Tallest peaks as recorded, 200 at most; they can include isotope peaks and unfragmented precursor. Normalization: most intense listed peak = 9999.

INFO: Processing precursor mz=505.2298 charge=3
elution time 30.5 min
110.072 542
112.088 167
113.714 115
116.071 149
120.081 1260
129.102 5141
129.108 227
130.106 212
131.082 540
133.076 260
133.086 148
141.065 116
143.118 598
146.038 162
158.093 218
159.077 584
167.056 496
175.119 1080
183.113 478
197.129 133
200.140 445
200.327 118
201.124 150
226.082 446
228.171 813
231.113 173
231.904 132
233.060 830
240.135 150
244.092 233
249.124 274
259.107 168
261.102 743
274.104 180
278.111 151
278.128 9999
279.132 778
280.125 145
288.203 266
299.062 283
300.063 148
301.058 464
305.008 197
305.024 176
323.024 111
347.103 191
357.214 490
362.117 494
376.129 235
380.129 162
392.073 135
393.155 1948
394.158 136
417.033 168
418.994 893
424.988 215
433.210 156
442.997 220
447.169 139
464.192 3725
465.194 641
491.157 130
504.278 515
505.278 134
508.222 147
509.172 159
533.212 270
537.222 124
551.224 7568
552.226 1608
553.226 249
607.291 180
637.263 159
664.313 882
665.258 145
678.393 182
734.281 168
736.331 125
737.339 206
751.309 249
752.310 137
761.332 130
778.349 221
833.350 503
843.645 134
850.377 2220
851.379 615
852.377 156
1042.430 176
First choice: VKEFCENLSADCR [98%]
Mods: none
Elemental formula: C62H100N18O22S2
Calculated mass: 1512.6701 Da
Precursor mass error: -1.7 ppm
Intensity explained: 73%
Cleavages seen: 10 of 12
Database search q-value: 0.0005
Source protein: Serine/threonine-protein phosphatase 2A 65 kDa regulatory subunit A alpha isoform (Ppp2r1a, Q76MZ3)
Taxon: Mus musculus
Interpreted peaks:
| m/z | ion |
|---|---|
| 112.088 | R-NH3 immonium |
| 120.081 | F immonium |
| 131.082 | internal-SA-CO |
| 141.065 | internal-SA-H2O |
| 158.093 | y1-NH3 |
| 159.077 | internal-SA |
| 175.119 | y1 |
| 183.113 | internal-LS-H2O |
| 201.124 | internal-LS |
| 226.082 | internal-EN-H2O |
| 228.171 | b2 |
| 233.060 | internal-CE |
| 244.092 | internal-EN |
| 261.102 | y2-NH3 |
| 274.104 | internal-SAD |
| 278.128 | y2 |
| 279.132 | y2 M+1 |
| 347.103 | internal-CEN |
| 357.214 | b3 |
| 362.117 | internal-EFC-H2O |
| 376.129 | y3-NH3 |
| 380.129 | internal-EFC |
| 393.155 | y3 |
| 394.158 | y3 M+1 |
| 447.169 | y4-NH3 |
| 464.192 | y4 |
| 465.194 | y4 M+1 |
| 508.222 | internal-KEFC |
| 509.172 | internal-EFCE |
| 533.212 | y5-H2O |
| 551.224 | y5 |
| 552.226 | y5 M+1 |
| 553.226 | y5 M+2 |
| 607.291 | b5 |
| 664.313 | y6 |
| 736.331 | b6 |
| 761.332 | y7-NH3 |
| 778.349 | y7 |
| 833.350 | b7-NH3 |
| 850.377 | b7 |
| 851.379 | b7 M+1 |
| 852.377 | b7 M+2 |

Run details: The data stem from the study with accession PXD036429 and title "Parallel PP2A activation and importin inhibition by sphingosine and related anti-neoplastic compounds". The sample was obtained from Mus musculus. Recorded for this sample: material: recombinant PPP2R1A protein; treatment: 893-diazirine UV crosslinking; dose: 10 µM probe. Proteins were digested with trypsin. Instrument and fragmentation method: Q Exactive HF, HCD.